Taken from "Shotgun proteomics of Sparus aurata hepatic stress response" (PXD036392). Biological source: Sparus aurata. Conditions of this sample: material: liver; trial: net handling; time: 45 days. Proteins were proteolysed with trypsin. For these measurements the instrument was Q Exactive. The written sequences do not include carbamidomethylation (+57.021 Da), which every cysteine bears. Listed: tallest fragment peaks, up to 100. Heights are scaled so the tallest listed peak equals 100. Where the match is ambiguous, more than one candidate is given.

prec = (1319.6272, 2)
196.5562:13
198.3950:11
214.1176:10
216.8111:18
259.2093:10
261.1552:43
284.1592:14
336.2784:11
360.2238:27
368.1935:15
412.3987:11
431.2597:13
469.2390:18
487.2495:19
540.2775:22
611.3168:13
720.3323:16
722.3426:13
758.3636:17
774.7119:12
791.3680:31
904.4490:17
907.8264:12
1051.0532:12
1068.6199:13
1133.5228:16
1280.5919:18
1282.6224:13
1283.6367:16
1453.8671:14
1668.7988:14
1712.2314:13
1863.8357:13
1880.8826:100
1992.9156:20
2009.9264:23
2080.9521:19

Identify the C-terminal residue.
That is lysine (K).

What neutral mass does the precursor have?
With 1.00728 as the proton mass, (m/z − 1.00728) × 2 = 2637.240 Da.

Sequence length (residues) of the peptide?
Its length is 25 residues.

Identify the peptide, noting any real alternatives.
TTVNAAAEPDFLQFNDLACEAVGGK (0.99)

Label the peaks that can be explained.
1880.8826: y17 | 261.1552: y3 | 791.3680: y8 | 360.2238: y4 | 2009.9264: y18 | 540.2775: b6-H2O | 2080.9521: y19 | 487.2495: b5 | 1280.5919: y12 | 469.2390: b5-H2O | 758.3636: b8 | 904.4490: y9 | 720.3323: y7 | 1133.5228: y11 | 1668.7988: y15 | 284.1592: b3-H2O | 431.2597: y5 | 611.3168: b7-H2O | 1863.8357: y17-NH3 | 214.1176: int VN